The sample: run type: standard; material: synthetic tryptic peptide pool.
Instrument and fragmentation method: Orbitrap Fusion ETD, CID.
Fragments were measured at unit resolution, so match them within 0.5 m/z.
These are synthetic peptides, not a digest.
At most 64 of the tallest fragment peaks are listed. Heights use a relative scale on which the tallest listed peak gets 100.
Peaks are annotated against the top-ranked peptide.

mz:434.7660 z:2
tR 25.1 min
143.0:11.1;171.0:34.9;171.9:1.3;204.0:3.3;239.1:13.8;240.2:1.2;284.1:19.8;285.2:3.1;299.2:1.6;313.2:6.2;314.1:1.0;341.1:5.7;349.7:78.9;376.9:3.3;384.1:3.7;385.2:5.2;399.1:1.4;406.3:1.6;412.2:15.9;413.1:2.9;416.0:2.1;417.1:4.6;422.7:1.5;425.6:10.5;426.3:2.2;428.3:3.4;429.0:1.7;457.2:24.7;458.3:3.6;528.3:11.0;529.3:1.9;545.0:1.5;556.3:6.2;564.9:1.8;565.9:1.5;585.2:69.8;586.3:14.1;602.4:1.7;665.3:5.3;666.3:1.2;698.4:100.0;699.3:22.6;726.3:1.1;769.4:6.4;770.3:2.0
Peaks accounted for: 204.0 is y2 | 457.2 is y5 | 528.3 is y6 | 585.2 is y7 | 698.4 is y8 | 349.7 is y8++ | 171.0 is b2 | 284.1 is b3 | 341.1 is b4 | 412.2 is b5 | 665.3 is b8 | 143.0 is a2 | 313.2 is a4 | 384.1 is a5 | 425.6 is parent-H2O++ | 413.1 is b5 isotope | 458.3 is y5 isotope | 529.3 is y6 isotope | 586.3 is y7 isotope | 666.3 is b8 isotope | 699.3 is y8 isotope
Best candidate: AVLGAPGVGK
Probability correct: 99%
Mods: none; Formula: C39H69N11O11; Error: -0.4 ppm; Matched intensity: 86%; Neutral mass: 867.517 Da; Termini: one end was not made by the enzyme